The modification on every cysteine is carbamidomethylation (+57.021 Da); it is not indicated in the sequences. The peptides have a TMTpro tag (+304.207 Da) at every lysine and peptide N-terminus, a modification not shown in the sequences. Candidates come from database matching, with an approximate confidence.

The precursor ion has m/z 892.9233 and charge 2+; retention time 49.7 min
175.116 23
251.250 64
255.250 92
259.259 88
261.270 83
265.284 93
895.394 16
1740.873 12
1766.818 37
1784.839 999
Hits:
1. CEENTNLQDTTR (60%)
Peak assignments:
mz,ion
175.116,y_1
1784.839,p

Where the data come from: Species: Cricetulus griseus. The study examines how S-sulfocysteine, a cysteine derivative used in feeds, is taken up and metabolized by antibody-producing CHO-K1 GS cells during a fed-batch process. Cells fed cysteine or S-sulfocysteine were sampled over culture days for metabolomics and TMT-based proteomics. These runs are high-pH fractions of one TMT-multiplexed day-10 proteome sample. Conditions of this sample: run type: fraction series; strain: CHO-K1 GS; material: cells; extract: tryptic peptides, high pH reversed-phase fraction; fraction: fraction 1. The digestion used trypsin. What were the spectra measured on? timsTOF Pro.